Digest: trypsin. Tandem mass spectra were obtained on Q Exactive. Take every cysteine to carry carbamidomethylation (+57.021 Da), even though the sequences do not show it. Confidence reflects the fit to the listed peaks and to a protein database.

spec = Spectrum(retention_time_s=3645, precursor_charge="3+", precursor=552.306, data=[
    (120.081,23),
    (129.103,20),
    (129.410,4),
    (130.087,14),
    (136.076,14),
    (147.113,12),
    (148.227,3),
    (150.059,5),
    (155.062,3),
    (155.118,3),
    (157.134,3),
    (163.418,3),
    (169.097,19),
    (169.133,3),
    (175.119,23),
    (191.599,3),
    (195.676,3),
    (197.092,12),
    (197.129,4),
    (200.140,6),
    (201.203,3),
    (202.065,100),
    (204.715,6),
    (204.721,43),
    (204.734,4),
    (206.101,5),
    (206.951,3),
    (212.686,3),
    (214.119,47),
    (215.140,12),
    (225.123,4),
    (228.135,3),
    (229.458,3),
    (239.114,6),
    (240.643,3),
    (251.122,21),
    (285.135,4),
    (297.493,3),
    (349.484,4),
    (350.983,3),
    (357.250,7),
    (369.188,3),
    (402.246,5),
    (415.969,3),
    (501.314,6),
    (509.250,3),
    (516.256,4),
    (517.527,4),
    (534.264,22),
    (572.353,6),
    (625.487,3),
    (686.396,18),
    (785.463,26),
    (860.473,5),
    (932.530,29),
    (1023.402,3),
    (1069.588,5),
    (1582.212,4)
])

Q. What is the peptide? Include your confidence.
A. VNIGTTHFVNAVVQR
Estimated confidence: high

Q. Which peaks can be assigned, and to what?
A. 120.081 -> imm. F | 175.119 -> y1+ | 197.092 -> b2-NH3+ | 214.119 -> b2+ | 402.246 -> y3+ | 501.314 -> y4+ | 572.353 -> y5+ | 686.396 -> y6+ | 785.463 -> y7+ | 932.530 -> y8+ | 1069.588 -> y9+

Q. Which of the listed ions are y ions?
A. y1, y3, y4, y5, y6, y7, y8 and y9.

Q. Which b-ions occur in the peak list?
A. b2.

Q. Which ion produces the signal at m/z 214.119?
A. The peak at m/z 214.119 is the ion b2+, which here means the first 2 residues (VN), charge 1+.